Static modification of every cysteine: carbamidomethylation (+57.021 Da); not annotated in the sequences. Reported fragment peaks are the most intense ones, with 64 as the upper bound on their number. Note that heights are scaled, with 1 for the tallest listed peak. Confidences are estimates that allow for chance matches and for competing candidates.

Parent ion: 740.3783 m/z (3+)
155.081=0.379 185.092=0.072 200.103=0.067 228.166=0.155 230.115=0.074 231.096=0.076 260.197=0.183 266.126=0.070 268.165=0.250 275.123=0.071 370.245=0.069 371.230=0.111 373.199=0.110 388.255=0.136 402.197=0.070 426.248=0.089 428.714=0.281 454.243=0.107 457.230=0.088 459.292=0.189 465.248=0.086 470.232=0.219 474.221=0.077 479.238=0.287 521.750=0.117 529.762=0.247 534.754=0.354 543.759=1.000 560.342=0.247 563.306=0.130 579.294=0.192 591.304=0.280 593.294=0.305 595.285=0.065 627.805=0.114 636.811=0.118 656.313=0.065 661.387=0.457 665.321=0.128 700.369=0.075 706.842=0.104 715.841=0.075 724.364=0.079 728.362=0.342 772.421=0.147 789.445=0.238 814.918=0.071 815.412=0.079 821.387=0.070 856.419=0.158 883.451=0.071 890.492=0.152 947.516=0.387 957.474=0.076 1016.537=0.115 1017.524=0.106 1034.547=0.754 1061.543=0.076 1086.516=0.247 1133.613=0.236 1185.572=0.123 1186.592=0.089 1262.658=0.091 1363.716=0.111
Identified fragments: 260.197 y2, 388.255 y3, 459.292 y4, 560.342 y5, 661.387 y6, 789.445 y7, 890.492 y8, 947.516 y9, 1034.547 y10, 1133.613 y11, 1262.658 y12, 1363.716 y13, 814.918 y15++, 883.451 y16++, 1061.543 y19++, 155.081 b2, 268.165 b3, 454.243 b4, 591.304 b5, 728.362 b6, 856.419 b7, 428.714 b7++, 957.474 b8, 479.238 b8++, 1086.516 b9, 543.759 b9++, 1185.572 b10, 593.294 b10++, 636.811 b11++, 665.321 b12++, 715.841 b13++, 370.245 y3-H2O, 371.230 y3-NH3, 772.421 y7-NH3, 1016.537 y10-H2O, 1017.524 y10-NH3, 470.232 b8-H2O++, 534.754 b9-H2O++, 627.805 b11-H2O++, 656.313 b12-H2O++, 706.842 b13-H2O++, 821.387 b15-H2O++, 426.248 a4, 563.306 a5, 700.369 a6, 200.103 int AQ, 230.115 int QT, 231.096 int TE, 266.126 int HQ, 275.123 int HH, 402.197 int QTTA
Possible peptides:
- PGLWHHQTEVSGTQTTAQLK [0.99]
Elemental formula: C97H151N29O31; Calculated monoisotopic mass: 2218.1131 Da; Precursor error: -0.0 ppm; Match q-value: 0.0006; Protein: Neuronal cell adhesion molecule (NRCAM, Q92823); Taxon: Homo sapiens; Neutral mass: 2218.113 Da

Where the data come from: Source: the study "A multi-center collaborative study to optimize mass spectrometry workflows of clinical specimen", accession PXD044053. The sample originates from Homo sapiens. Cleavage enzyme: trypsin. Fragmentation was done with HCD.